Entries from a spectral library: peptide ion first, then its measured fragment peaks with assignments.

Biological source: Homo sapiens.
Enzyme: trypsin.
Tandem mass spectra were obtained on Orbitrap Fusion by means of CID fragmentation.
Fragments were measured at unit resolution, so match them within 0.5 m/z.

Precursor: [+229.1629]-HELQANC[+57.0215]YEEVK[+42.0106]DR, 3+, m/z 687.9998
230.16 6
253.19 16
369.33 11 b4²⁺
376.25 11
404.83 7 b5²⁺
436.22 7
452.98 8
460.29 16 y3
461.98 9 b6²⁺
477.28 7
496.22 11 b2
541.88 36 b7²⁺
559.19 13 y4
570.78 7 y8²⁺
577.85 9
580.19 11
590.64 6
608.92 18
614.97 9
623.35 10 b8²⁺
627.75 9 y9²⁺
628.65 8
634.45 6
644.71 7
647.54 9
649.10 6
652.31 13
654.12 6
655.71 32
657.27 7
658.31 10
659.24 8
661.06 24
662.65 10
663.52 7
664.97 6
665.66 10
666.56 100
667.55 10
670.28 46 y5-H2O
671.29 8
672.20 29
673.41 14
674.55 6
675.94 10
676.55 15
677.35 6
678.72 18 b9-H2O²⁺
679.42 19
714.37 7
737.35 13 b4
743.86 6
752.41 26 b10²⁺
785.35 9
802.10 18 b11²⁺
808.48 8 b5
817.40 27 y6
886.97 6 b12²⁺
922.45 6 b6
944.64 7 b13²⁺
980.45 13 y7
1217.86 8
1219.75 8
1220.92 13
Match probability: 0.99